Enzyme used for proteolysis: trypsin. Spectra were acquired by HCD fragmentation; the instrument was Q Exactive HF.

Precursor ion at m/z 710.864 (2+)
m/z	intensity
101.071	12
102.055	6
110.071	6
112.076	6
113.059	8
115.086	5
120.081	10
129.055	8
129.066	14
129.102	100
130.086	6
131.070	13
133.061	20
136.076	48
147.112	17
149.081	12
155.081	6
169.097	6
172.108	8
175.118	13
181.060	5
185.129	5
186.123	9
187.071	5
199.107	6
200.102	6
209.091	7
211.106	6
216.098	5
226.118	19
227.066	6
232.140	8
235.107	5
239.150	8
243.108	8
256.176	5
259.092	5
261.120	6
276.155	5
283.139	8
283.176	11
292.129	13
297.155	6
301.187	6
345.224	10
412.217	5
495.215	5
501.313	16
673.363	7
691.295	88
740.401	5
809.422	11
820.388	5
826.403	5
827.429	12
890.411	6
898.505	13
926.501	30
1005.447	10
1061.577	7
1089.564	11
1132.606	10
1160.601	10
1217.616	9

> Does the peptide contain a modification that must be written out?
No modifications to list.

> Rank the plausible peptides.
VRPASSAASVYAGAGG (99%)

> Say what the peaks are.
133.061: y2
136.076: immonium Y
200.102: AGA internal
239.150: b2-NH3
243.108: y4-H2O
256.176: b2
261.120: y4
292.129: YAG internal
495.215: y6
740.401: b8
809.422: b9-H2O
827.429: b9
898.505: a10
926.501: b10
1089.564: b11
1132.606: a12
1160.601: b12
1217.616: b13

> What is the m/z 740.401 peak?
m/z 740.401 corresponds to b8, i.e. the first 8 residues (VRPASSAA), charge 1+.